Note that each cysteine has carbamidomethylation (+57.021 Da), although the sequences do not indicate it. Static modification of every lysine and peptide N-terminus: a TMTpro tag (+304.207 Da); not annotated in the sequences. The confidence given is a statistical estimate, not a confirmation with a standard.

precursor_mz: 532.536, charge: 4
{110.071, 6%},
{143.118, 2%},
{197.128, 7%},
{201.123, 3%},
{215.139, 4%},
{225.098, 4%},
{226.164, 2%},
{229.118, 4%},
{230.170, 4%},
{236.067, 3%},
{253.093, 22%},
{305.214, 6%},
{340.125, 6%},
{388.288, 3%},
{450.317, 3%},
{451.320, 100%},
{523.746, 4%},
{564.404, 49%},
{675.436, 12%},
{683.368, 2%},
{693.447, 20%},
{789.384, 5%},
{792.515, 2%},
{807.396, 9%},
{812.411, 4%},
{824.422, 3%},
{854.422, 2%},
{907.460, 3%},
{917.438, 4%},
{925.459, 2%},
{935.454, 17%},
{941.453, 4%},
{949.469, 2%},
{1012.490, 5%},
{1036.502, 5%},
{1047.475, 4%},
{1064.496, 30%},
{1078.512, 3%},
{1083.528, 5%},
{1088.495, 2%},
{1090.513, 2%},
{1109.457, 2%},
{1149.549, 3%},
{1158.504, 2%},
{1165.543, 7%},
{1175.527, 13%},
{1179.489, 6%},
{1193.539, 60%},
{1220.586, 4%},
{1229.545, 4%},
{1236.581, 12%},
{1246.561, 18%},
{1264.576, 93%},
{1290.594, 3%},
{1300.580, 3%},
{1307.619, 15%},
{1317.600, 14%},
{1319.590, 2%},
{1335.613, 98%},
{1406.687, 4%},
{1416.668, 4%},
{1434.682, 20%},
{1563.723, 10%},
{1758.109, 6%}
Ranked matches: {"DHSYQEEAAVELK": "probable, 95%"}
Mods: only the fixed ones | Molecular formula: C81[13C]14H149N19[15N]4O31 | Matched intensity: 84% | Cleavages seen: 9 of 12 | Source protein: Myelin-oligodendrocyte glycoprotein (Mog, Q63345) | Protein's organism: Rattus norvegicus | Measured neutral mass: 2126.115 Da
Peak labels: y1 at 451.320; b9 at 1335.613; b8 at 1264.576; b7 at 1193.539; y2 at 564.404; b6 at 1064.496; y3 at 693.447; b10 at 1434.682; b8-H2O at 1246.561; b5 at 935.454; a9 at 1307.619; b9-H2O at 1317.600; b7-H2O at 1175.527; a8 at 1236.581; y3-H2O at 675.436; b11 at 1563.723; b4 at 807.396; a7 at 1165.543; Imm-H at 110.071; tag ion at 305.214; a6 at 1036.502; b4-H2O at 789.384; int(HS) at 225.098; a10 at 1406.687; b10-H2O at 1416.668; int(VE) at 229.118; b6-NH3 at 1047.475; b6-H2O^2+ at 523.746; b5-H2O at 917.438; a5 at 907.460; int(VE-CO) at 201.123; y1^2+ at 226.164; y4 at 792.515

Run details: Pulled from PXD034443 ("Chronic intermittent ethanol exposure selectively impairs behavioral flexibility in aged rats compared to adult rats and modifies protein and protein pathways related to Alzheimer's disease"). The sample derives from Rattus norvegicus. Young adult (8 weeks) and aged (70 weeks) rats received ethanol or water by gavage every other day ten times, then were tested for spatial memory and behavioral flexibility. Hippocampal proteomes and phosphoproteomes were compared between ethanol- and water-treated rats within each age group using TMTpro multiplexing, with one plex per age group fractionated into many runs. Recorded for this sample: material: hippocampus; time: young adult (8 weeks old at start); tmt mix: ethanol gavage and water gavage rats; fraction: 14. Digestion was done with trypsin. Measurements were performed with Q Exactive HF as the instrument.